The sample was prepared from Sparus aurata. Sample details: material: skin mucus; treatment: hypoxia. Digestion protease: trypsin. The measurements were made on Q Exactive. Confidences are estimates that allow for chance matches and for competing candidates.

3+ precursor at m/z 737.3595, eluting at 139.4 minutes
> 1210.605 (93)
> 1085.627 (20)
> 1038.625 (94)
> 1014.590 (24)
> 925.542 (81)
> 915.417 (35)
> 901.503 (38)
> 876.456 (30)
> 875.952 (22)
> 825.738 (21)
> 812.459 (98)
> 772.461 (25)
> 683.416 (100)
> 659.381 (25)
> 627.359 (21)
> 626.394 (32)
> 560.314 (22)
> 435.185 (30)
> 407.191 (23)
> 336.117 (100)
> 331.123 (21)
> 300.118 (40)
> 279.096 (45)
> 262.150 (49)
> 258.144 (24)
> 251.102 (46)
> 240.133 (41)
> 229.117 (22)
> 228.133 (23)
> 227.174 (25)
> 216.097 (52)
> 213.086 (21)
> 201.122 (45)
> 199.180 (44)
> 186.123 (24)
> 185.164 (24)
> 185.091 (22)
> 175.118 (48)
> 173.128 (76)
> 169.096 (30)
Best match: SQDEPDSLKPFTDFIIDSR (90%)
PTMs: none; Elemental formula: C97H148N24O35; Theoretical neutral mass: 2209.0539 Da; Precursor mass error: +1.3 ppm; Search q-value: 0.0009; Protein: tRNA nucleotidyl transferase, CCA-adding, 1 (TRNT1, A0A671XDR3); Taxon: Sparus aurata; Precursor neutral mass: 2209.057 Da; Order not fixed by the main ion series: S1-Q2, P5-K9, P10-D17
Marked peaks: 175.118 [y1+] | 216.097 [b2+] | 262.150 [y2+] | 331.123 [b3+] | 875.952 [y15++] | 876.456 [y15++ isotope] | 1210.605 [y10+]
Probably mixed in: DYGVLLEGPGIALR, 2+, precursor 736.91. Ions: 279.096 [b2+] | 336.117 [b3+] | 435.185 [b4+] | 626.394 [y6+] | 683.416 [y7+] | 812.459 [y8+] | 925.542 [y9+] | 1038.625 [y10+]